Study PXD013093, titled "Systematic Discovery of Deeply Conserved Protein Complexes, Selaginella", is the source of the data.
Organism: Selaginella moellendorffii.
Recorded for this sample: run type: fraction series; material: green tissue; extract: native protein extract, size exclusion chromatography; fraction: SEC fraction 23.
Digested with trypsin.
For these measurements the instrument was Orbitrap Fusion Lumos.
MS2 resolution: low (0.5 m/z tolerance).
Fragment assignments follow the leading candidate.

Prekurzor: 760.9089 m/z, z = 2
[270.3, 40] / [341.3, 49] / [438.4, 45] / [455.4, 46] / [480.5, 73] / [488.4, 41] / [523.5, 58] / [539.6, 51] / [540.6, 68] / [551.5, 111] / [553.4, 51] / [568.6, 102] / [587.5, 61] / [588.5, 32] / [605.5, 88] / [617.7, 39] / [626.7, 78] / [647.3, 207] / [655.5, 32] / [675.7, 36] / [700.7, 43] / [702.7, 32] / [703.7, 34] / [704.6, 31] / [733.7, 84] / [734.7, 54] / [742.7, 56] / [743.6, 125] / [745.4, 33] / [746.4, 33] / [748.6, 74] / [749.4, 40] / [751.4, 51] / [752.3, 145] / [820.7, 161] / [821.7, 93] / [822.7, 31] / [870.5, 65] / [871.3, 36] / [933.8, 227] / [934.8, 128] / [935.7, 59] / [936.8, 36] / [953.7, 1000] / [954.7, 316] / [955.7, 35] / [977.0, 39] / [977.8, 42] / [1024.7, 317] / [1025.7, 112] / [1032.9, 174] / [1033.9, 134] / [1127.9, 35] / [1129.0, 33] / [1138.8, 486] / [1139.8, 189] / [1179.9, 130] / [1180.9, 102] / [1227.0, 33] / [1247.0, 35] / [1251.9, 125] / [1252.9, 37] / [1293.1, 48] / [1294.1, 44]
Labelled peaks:
553.4 → y5
743.6 → y6
953.7 → y8
1024.7 → y9
1138.8 → y10
1251.9 → y11
626.7 → y11^2
270.3 → b3
568.6 → b6
480.5 → b5-NH3
551.5 → b6-NH3
540.6 → a6
752.3 → precursor-H2O^2
954.7 → y8 isotope
1025.7 → y9 isotope
1139.8 → y10 isotope
1252.9 → y11 isotope
Candidate: IGVINAPLW[Trp->Kynurenin]YDAGK
Conf.: 85%
Alternatives: other, 15%
PTMs: oxidation to kynurenine on W9 | Theoretical neutral mass: 1519.8035 Da | Error: -0.2 ppm | Backbone bonds with an ion: 6 of 13 | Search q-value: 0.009 | Stretches of unproven order: I1-V3, P7-L8, Y10-K14